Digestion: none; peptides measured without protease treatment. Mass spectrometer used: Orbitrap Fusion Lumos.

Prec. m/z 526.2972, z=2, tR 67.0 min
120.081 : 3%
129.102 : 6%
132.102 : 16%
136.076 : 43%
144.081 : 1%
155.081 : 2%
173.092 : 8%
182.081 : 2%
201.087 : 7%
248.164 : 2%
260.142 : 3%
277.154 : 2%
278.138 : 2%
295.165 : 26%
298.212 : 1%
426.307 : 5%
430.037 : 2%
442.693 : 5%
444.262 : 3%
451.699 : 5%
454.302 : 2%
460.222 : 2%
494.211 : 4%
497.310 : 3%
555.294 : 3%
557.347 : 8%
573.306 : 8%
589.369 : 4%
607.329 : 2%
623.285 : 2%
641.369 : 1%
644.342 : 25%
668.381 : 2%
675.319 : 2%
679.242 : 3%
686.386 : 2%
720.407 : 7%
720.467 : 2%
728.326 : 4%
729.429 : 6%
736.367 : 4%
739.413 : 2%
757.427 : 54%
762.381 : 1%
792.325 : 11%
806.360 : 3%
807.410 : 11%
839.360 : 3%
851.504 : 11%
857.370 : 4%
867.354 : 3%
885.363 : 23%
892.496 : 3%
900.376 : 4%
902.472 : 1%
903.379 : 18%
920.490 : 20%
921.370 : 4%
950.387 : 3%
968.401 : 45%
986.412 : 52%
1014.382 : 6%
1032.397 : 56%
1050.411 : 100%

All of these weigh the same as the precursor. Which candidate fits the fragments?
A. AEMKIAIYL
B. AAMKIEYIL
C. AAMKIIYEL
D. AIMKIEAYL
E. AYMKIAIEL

A

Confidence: 0.99
Assigned peaks:
  132.10 y1
  136.08 imm. Y
  173.09 a2
  201.09 b2
  277.15 y2-H2O
  295.17 y2
  298.21 int IAI
  426.31 int KIAI
  444.26 int MKIA
  460.22 b4
  555.29 b5-H2O
  573.31 b5
  644.34 b6
  720.47 y6
  729.43 a7
  739.41 b7-H2O
  757.43 b7
  851.50 y7
  892.50 a8
  902.47 b8-H2O
  920.49 b8